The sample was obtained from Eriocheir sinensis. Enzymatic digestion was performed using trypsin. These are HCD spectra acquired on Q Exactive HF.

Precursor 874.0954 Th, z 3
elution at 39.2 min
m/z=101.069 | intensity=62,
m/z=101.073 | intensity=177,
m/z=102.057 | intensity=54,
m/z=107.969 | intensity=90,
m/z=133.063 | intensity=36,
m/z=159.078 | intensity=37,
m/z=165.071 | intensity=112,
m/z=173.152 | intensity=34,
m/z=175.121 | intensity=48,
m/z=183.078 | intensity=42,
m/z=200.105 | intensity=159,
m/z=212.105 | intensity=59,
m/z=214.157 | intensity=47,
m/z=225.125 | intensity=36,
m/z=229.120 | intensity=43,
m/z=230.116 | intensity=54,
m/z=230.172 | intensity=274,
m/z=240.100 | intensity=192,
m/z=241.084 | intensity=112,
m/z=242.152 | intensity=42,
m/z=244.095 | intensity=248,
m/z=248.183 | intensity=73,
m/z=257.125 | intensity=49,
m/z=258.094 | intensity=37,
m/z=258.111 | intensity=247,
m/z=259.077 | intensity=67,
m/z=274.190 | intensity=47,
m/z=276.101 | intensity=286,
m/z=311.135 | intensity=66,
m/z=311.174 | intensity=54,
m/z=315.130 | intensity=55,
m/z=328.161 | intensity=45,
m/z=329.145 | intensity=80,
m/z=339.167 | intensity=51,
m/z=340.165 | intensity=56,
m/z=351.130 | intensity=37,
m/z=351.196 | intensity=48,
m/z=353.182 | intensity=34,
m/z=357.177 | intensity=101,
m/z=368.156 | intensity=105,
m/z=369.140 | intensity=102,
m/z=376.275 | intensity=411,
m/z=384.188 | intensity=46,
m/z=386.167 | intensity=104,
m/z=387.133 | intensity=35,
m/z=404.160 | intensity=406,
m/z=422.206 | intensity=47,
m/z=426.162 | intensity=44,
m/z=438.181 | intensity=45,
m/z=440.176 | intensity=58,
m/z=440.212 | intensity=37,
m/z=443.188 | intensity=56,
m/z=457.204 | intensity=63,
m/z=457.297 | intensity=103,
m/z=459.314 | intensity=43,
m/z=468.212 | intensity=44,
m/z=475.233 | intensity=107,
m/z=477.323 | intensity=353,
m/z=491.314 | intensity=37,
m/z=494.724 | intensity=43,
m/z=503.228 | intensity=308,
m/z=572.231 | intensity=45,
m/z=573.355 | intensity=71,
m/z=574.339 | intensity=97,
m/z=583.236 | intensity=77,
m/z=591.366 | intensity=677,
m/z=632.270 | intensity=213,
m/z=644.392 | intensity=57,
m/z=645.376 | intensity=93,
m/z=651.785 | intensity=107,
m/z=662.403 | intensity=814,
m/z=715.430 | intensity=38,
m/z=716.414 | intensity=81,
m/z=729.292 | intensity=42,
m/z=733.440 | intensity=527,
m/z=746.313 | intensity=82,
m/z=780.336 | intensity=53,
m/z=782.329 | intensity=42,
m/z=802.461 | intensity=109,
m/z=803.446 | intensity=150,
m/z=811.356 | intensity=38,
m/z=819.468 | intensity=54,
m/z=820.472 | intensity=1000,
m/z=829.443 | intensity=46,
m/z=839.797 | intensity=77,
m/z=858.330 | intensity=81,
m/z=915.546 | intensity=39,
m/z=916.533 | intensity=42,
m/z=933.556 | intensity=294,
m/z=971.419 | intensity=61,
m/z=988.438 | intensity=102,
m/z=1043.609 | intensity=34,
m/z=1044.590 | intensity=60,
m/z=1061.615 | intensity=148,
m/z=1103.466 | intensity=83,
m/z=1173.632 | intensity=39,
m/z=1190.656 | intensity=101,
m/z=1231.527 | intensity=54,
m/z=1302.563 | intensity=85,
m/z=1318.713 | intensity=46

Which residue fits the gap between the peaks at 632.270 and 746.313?
Difference 114.043, in line with asparagine (N) (residue mass 114.043).

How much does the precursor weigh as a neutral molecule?
In daltons, 2619.264, from (m/z − 1.00728) × 3.

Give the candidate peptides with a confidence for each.
M(ox)QQVENELDQAQEQLSAANTK(tmt)
Posterior probability: 99%
Other possibilities: nothing close

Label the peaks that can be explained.
internal VE (229.120), internal SAA (230.116), internal QE-H2O (240.100), internal QL (242.152), internal EN (244.095), internal QQ (257.125), b2-H2O (258.094), internal QE (258.111), b2-NH3 (259.077), b2 (276.101), internal AQE-H2O (311.135), internal DQA (315.130), internal QAQ (328.161), internal AQE (329.145), internal QVE-H2O (339.167), internal QVE (357.177), internal QEQ-H2O (368.156), y1 (376.275), internal QEQ (386.167), b3-NH3 (387.133), b3 (404.160), internal DQAQ (443.188), internal QAQE (457.204), y2-H2O (459.314), a4 (475.233), y2 (477.323), b4 (503.228), y3-H2O (573.355), y3-NH3 (574.339), y3 (591.366), b5 (632.270), y4-H2O (644.392), y4-NH3 (645.376), y4 (662.403), y5-H2O (715.430), y5-NH3 (716.414), b6-NH3 (729.292), y5 (733.440), b6 (746.313), y6-H2O (802.461), y6-NH3 (803.446), b7-CH4SO (811.356), y6 (820.472), b7-NH3 (858.330), y7-H2O (915.546), y7-NH3 (916.533), y7 (933.556), b8-NH3 (971.419), b8 (988.438), y8-H2O (1043.609), y8-NH3 (1044.590), y8 (1061.615), b9 (1103.466), y9-NH3 (1173.632), y9 (1190.656), b10 (1231.527), b11 (1302.563), y10 (1318.713)